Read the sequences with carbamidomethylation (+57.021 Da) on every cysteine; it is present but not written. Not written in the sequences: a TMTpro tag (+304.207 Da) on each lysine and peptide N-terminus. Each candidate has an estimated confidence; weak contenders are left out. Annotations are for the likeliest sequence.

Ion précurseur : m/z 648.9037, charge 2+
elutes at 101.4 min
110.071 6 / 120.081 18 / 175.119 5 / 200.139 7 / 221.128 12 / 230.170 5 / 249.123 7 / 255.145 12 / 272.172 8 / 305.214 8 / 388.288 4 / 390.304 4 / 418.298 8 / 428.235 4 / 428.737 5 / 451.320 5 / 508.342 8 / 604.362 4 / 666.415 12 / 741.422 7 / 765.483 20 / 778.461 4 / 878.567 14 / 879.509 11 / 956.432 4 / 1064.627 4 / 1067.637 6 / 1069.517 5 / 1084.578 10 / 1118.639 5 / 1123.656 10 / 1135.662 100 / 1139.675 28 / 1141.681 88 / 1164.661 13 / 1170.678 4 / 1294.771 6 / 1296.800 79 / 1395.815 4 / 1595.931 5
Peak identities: 120.081 is imm. F; 175.119 is y1; 255.145 is y2-17; 272.172 is y2; 305.214 is tag ion; 390.304 is a1; 418.298 is b1; 666.415 is b3; 765.483 is b4; 778.461 is y6; 878.567 is b5; 879.509 is y7; 1296.800 is precursor
ID: ITFVLFPR
Confidence: very high, 99%
Other contenders: none close
Modified residues: only the fixed ones; Molecular formula: C58[13C]7H102N12[15N]2O13; Calculated mass: 1295.7926 Da; Mass error: +0.2 ppm; Order not fixed by the main ion series: none

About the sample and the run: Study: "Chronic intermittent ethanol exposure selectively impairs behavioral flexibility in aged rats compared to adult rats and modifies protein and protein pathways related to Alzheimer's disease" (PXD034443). Source organism: Rattus norvegicus. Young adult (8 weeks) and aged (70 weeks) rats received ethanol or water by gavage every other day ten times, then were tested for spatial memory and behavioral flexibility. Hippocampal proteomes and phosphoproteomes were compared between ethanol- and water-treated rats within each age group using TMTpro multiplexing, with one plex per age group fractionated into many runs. Protease for the digest: trypsin. Acquisition was done on Q Exactive HF.